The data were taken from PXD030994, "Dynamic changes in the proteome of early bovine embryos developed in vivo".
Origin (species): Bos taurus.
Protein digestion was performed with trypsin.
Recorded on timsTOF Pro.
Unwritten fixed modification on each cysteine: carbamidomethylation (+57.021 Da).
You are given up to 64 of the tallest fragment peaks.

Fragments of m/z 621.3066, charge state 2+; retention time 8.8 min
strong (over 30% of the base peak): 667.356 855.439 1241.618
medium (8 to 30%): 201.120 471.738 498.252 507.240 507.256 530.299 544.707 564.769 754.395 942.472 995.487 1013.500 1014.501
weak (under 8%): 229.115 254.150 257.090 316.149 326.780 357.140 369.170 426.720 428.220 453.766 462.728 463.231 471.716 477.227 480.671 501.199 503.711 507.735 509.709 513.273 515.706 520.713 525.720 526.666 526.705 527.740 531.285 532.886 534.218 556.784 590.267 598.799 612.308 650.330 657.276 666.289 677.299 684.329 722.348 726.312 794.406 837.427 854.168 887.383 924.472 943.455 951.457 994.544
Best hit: LDASTSHQNLR
Estimated confidence: highly likely
PTMs: none
Formula: C50H84N18O19
Calculated monoisotopic mass: 1240.6160 Da
Precursor mass error: -14.0 ppm
Explained intensity: 67%
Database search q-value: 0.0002
Species: Bos taurus
Observed mass: 1240.599 Da
Residues whose order the peaks leave open: Q8-R11
Peak assignments: 201.12 is a2+, 229.12 is b2+, 369.17 is b4-H2O+, 428.22 is y7++, 462.73 is y8-H2O++, 463.23 is y8-NH3++, 471.74 is y8++, 498.25 is y9-H2O++, 507.26 is y9++, 513.27 is y4-NH3+, 530.30 is y4+, 564.77 is y10++, 612.31 is prec-H2O++, 650.33 is y5-NH3+, 667.36 is y5+, 754.40 is y6+, 837.43 is y7-H2O+, 855.44 is y7+, 924.47 is y8-H2O+, 942.47 is y8+, 995.49 is y9-H2O+, 1013.50 is y9+, 1014.50 is y9+ M+1, 1241.62 is prec+